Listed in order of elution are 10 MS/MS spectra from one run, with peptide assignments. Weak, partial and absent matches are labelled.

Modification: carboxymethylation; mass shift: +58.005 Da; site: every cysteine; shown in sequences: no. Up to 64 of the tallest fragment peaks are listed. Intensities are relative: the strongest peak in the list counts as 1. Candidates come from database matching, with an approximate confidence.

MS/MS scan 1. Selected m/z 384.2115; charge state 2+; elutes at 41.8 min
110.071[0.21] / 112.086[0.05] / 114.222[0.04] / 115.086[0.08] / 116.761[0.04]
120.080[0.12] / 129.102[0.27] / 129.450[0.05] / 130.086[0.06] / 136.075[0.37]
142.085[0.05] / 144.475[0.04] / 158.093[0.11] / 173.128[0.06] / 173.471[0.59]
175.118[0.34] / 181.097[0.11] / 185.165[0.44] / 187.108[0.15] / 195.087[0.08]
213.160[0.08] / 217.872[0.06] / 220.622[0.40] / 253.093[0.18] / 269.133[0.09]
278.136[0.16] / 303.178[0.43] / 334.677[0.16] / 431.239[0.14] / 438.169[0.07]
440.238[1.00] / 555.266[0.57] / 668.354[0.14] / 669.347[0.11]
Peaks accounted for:
  555.266 y5
  185.165 a2
  303.178 y3
  175.118 y1
  110.071 imm(H)
  334.677 y6 2+
  278.136 y5 2+
  668.354 y6
  158.093 y1-NH3
  269.133 y5-H2O 2+
  213.160 b2
  112.086 imm(R-NH3)
Candidate: VIHDGAR (prob. 0.30); alternatively VIDHGAR (prob. 0.10)
The peaks leave doubt about the order of one residue pair.

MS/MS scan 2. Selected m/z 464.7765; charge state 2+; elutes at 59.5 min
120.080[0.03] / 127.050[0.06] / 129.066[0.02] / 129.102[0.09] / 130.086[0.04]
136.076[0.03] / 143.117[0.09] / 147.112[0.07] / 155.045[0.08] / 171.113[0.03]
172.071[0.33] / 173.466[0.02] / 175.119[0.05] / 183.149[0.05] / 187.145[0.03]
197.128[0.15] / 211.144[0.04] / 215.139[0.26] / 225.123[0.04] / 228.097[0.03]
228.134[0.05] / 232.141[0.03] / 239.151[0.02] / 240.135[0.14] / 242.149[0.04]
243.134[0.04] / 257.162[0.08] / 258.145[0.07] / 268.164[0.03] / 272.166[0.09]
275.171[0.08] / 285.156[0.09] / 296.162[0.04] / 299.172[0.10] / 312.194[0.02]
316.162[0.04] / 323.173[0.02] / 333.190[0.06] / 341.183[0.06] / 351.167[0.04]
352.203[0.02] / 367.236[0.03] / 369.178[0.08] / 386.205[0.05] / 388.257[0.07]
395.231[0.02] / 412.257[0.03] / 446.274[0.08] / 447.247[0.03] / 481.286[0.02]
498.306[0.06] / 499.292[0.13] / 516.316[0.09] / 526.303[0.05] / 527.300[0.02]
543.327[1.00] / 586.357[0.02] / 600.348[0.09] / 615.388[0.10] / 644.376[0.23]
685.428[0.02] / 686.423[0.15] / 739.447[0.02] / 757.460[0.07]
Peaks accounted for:
  215.139 a2
  686.423 y6
  499.292 y4-NH3
  299.172 internal-AVQ
  615.388 y5
  516.316 y4
  129.102 y1-H2O
  257.162 y2-H2O
  275.171 y2
  258.145 y2-NH3
  388.257 y3
  147.112 y1
  498.306 y4-H2O
  243.134 b2
  225.123 b2-H2O
  296.162 b3-H2O
  130.086 y1-NH3
  412.257 internal-LAVQ
  395.231 b4-H2O
Candidate: ELAVQIQK (prob. 0.98)

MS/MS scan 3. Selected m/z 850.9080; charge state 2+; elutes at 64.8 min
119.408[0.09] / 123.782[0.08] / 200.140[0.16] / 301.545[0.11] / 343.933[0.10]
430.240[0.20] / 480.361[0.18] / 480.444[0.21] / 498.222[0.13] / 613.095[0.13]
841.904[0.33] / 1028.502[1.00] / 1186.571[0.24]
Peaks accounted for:
  1028.502 y10
  841.904 precursor-H2O 2+
  1186.571 y12
  430.240 y4
  200.140 a2
  498.222 b5-NH3
Candidate: QVGETSAPGDTLDGTPR (prob. 0.60)

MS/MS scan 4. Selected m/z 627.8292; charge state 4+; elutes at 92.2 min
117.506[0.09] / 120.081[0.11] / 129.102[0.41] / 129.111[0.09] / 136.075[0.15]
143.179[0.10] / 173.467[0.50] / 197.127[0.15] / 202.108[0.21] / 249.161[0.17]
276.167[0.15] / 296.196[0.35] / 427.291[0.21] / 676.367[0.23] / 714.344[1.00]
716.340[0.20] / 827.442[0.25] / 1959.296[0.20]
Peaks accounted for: none
Candidate: no confident match

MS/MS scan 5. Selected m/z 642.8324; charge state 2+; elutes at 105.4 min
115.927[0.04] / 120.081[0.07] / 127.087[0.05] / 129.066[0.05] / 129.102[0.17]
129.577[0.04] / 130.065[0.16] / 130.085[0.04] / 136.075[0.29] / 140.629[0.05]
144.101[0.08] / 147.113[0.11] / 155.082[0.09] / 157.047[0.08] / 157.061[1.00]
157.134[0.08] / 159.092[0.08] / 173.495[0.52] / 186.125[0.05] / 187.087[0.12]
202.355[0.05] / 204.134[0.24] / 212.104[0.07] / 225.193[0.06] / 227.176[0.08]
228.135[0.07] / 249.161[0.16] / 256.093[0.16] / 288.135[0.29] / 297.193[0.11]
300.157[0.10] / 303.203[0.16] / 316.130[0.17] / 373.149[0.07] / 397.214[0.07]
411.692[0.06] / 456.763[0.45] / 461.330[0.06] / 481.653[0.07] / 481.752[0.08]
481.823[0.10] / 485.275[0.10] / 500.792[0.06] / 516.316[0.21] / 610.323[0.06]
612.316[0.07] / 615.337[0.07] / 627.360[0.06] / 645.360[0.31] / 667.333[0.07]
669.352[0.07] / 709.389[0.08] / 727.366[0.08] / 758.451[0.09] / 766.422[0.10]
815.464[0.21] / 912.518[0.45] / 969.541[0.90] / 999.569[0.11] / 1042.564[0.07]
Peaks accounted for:
  969.541 y9
  136.075 imm(Y)
  204.134 y2
  129.102 y1-H2O
  147.113 y1
  485.275 y9 2+
  120.081 imm(F)
  186.125 y2-H2O
  130.085 y1-NH3
Candidate: NNSYSLAFLAGK (prob. 0.25)

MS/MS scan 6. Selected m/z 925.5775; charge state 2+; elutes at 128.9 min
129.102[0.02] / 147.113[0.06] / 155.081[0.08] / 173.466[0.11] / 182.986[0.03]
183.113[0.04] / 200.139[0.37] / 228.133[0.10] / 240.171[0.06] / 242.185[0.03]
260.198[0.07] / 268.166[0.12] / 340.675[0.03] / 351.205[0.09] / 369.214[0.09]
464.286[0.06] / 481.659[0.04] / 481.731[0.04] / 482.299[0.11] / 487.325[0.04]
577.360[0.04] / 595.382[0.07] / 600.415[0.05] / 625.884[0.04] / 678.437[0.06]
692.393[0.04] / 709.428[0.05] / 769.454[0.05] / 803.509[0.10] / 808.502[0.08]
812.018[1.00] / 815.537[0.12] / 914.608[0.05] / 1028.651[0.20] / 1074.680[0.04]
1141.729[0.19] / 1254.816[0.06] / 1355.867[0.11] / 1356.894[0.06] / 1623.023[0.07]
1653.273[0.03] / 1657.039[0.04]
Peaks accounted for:
  812.018 y15 2+
  200.139 a2
  1028.651 y9
  1141.729 y10
  268.166 internal-IPG
  815.537 y7
  1355.867 y12
  482.299 internal-PGITL
  803.509 y15-NH3 2+
  228.133 b2
  369.214 internal-PGIT
  155.081 internal-PG
  1623.023 y15
  595.382 internal-PGITLL
  260.198 y2
  147.113 y1
  678.437 y12 2+
  1254.816 y11
  914.608 y8
  600.415 y5
  709.428 b7
  625.884 b12 2+
  692.393 b7-NH3
  487.325 y4
  242.185 y2-H2O
  129.102 y1-H2O
Candidate: NIPGITLLNVSKLNILK (prob. 0.99)

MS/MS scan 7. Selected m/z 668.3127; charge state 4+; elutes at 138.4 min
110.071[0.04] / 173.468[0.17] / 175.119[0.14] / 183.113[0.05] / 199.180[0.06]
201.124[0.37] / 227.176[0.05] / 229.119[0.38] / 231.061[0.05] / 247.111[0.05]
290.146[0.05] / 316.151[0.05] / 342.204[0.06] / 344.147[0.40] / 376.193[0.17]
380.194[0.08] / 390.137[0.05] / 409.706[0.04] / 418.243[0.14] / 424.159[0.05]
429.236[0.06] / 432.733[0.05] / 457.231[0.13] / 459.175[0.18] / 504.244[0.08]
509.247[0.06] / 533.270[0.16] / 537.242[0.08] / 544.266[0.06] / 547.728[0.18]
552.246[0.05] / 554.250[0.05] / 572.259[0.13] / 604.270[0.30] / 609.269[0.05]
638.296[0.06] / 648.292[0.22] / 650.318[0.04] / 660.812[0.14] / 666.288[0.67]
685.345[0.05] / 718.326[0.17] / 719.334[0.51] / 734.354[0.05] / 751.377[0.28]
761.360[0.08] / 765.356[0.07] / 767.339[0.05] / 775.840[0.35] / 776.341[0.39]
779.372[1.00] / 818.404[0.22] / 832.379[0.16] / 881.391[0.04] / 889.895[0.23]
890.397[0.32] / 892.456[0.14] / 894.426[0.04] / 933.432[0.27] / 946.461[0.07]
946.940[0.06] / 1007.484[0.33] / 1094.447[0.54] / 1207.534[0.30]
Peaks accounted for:
  779.372 b8
  666.288 b7
  1094.447 y9
  719.334 y6
  344.147 internal-DLD
  776.341 y13 2+ isotope
  229.119 internal-LD
  201.124 internal-LD-CO
  775.840 y13 2+
  1007.484 b10
  890.397 y15 2+ isotope
  604.270 y10 2+
  1207.534 y10
  751.377 a8
  933.432 y8
  889.895 y15 2+
  648.292 y5
  818.404 y7
  547.728 y9 2+
  459.175 internal-DLDD
  718.326 y12 2+
  533.270 y4
  832.379 y14 2+
  175.119 y1
  660.812 y11 2+
  892.456 b9
  418.243 y3
  457.231 internal-LDLD
  504.244 b10 2+
  380.194 b3
  761.360 b8-H2O
  638.296 a7
  199.180 internal-IL-CO
  342.204 internal-ILD
  552.246 b5
  227.176 internal-IL
  231.061 internal-DD
  390.137 internal-LCD
  609.269 b6
  290.146 y2
  409.706 y7 2+
  110.071 imm(H)
Candidate: LEHGDGGILDLDDILCDVADDKDR (prob. 0.99)

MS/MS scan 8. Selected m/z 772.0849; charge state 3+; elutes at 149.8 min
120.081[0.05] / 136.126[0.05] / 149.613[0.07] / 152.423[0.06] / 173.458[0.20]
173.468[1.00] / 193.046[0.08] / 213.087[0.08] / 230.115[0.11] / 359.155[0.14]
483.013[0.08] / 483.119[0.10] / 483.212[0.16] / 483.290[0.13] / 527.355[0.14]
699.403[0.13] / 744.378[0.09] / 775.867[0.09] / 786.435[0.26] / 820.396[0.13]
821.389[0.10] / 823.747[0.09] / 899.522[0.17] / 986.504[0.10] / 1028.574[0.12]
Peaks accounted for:
  786.435 y8
  899.522 y9
  527.355 y5
  359.155 internal-TQE
  699.403 y7
Candidate: TTIAETEVLVTQEISGDLGPLK (prob. 0.60)

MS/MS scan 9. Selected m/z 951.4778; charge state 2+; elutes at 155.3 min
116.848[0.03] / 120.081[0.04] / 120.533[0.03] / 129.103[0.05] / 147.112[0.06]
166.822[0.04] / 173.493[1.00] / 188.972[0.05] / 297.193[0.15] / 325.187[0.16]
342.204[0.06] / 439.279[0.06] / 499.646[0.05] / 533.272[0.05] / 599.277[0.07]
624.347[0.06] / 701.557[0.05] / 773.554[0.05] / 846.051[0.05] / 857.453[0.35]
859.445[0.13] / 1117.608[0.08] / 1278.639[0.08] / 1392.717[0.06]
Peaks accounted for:
  857.453 y7
  325.187 internal-PGGI
  1278.639 y10
  1117.608 y9
  624.347 b7
  147.112 y1
  129.103 y1-H2O
  120.081 imm(F)
Candidate: GEPGGILCFLPGWQEIK (prob. 0.90)

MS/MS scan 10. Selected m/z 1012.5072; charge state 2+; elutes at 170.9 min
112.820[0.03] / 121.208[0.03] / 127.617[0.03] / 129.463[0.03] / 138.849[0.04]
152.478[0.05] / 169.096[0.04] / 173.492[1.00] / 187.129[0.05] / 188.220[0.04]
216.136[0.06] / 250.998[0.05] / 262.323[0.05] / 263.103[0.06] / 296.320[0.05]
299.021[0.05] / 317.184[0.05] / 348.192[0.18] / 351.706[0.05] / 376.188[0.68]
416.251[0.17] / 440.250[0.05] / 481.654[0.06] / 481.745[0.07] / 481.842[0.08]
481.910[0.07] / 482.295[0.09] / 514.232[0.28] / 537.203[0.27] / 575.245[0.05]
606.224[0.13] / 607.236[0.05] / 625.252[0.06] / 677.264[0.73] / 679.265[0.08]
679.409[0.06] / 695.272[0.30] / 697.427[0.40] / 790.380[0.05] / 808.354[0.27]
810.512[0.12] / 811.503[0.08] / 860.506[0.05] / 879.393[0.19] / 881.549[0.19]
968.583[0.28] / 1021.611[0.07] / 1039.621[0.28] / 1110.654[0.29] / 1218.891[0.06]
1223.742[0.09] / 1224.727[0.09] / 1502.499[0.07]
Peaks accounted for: none
Candidate: no reliable match

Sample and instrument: The sample under study is from Homo sapiens. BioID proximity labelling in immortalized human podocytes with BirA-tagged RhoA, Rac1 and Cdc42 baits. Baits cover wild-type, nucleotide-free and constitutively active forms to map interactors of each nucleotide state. Sample conditions: material: immortalized podocytes, streptavidin pulldown. Digestion: trypsin. Spectrometer: Orbitrap Fusion.